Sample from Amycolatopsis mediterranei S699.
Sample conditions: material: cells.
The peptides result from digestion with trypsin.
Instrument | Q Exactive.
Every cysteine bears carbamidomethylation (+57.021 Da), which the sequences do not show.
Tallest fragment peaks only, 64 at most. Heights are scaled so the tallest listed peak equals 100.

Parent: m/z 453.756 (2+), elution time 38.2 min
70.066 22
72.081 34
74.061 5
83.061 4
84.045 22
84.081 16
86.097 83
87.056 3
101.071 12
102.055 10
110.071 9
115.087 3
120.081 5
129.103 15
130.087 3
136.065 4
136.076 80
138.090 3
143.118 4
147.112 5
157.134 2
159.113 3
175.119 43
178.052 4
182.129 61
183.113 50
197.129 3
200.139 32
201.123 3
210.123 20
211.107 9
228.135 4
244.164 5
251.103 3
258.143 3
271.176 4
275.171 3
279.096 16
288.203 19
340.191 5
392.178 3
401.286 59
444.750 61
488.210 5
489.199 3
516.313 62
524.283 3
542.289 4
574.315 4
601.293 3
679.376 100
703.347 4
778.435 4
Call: QVYDLIR - high, 99%
Modifications: none | Formula: C41H67N11O12 | Theoretical neutral mass: 905.4971 Da | Explained intensity: 72% | Bonds covered: 5 of 6 | Precursor neutral mass: 905.497 Da
What each peak is: 72.081: imm. V | 84.045: imm. Q-NH3 | 86.097: imm. L/I | 101.071: a1 | 136.076: imm. Y | 175.119: y1 | 200.139: a2 | 210.123: b2-H2O | 211.107: b2-NH3 | 228.135: b2 | 251.103: YD-CO internal | 271.176: y2-NH3 | 279.096: YD internal | 288.203: y2 | 340.191: y5++ | 392.178: YDL internal | 401.286: y3 | 444.750: precursor-H2O++ | 488.210: b4-H2O | 489.199: b4-NH3 | 516.313: y4 | 601.293: b5-H2O | 679.376: y5